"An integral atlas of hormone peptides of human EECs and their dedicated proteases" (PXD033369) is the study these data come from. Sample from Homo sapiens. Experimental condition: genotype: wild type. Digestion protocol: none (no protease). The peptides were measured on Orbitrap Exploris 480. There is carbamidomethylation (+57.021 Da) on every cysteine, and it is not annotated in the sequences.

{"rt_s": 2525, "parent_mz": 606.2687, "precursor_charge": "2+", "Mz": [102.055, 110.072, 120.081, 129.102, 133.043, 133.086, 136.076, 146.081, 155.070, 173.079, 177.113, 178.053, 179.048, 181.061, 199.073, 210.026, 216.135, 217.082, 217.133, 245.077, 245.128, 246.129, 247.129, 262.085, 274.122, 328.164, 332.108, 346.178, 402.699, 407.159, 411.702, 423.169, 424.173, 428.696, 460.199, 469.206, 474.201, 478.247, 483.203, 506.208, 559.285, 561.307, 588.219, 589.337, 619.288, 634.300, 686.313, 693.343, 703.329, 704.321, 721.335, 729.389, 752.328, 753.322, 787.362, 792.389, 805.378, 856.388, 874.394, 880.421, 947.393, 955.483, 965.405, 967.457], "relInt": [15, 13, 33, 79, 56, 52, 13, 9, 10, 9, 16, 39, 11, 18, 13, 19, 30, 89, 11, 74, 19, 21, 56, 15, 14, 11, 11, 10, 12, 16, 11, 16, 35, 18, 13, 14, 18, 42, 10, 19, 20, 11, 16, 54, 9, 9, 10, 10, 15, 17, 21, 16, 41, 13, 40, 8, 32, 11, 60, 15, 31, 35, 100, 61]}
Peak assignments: 102.055 imm E, 120.081 imm F, 133.043 imm C(cam), 216.135 internal SK, 217.082 a2, 217.133 internal PF-CO, 245.077 b2, 245.128 internal PF, 246.129 internal CL-CO, 247.129 y2, 262.085 internal TC, 274.122 internal CL, 328.164 internal PFT-H2O, 332.108 b3, 346.178 internal PFT, 407.159 y3, 460.199 b4, 474.201 b8-H2O(2+), 483.203 b8(2+), 506.208 internal PFTC, 619.288 internal PFTCL, 686.313 b6-H2O, 704.321 b6, 752.328 y6, 787.362 b7-H2O, 805.378 b7, 880.421 y7, 947.393 b8-H2O, 965.405 b8, 967.457 y8
Putative IDs:
- DESKPFTCLD [almost certain, 99%]
PTMs: only the fixed ones
Molecular formula: C51H78N12O20S
Theoretical neutral mass: 1210.5176 Da
Bond coverage: 6 of 9
From protein: Glucosidase 2 subunit beta (PRKCSH, P14314)
Residues: 32-41
Species: Homo sapiens
Observed mass: 1210.523 Da
Residues whose order the peaks leave open: D1-E2, P5-F6, L9-D10